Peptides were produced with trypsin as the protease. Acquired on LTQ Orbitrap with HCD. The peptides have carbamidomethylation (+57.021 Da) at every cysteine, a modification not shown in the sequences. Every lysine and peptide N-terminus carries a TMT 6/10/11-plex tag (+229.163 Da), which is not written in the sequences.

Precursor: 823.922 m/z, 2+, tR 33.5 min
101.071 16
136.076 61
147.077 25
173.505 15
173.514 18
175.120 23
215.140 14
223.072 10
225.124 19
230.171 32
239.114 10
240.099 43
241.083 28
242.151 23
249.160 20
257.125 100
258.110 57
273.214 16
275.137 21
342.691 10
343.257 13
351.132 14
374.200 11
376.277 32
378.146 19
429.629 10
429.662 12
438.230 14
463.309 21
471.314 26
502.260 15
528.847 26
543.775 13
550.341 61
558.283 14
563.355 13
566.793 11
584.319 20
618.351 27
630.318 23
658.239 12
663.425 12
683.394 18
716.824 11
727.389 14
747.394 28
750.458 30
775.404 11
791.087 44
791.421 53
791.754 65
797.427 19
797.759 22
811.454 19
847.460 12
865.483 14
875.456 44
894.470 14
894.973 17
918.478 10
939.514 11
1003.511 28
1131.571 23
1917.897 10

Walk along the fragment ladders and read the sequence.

For the precursor at m/z 823.922 in charge state 2+, the neutral mass is 1645.829 Da.

With a proton (1.007) as the starting point, the b ladder from the N-terminus reads:
b1 343.257: +342.250 = L/I with the terminal +229.16
b2 471.314: +128.057 = Q
b3 618.351: +147.037 = M(+15.99)
b4 747.394: +129.043 = E
b5 875.456: +128.062 = Q
b6 1003.511: +128.055 = Q
b7 1131.571: +128.060 = Q
Step from the final b ion to the whole peptide (MH+ - H2O): 497.26 = residues not identified by this step

That gives LQM(ox)EQQQ[497.26 Da]; these steps do not settle the rest. Read L as L or I.

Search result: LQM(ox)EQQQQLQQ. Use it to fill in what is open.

497.26: QLQQ, 497.260 by calculation
Calculated mass 1645.830 Da; observed 1645.829 Da.

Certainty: 99%
Peak assignments:
ion	m/z
immonium Q	101.071
y1	147.077
cleaved tag	230.171
y2-H2O	257.125
y2-NH3	258.110
y2	275.137
b1	343.257
b2	471.314
b3	618.351
b4-CH4SO	683.394
b4	747.394
b5-CH4SO	811.454
a5	847.460
b5	875.456
b6-CH4SO	939.514
b6	1003.511
b7	1131.571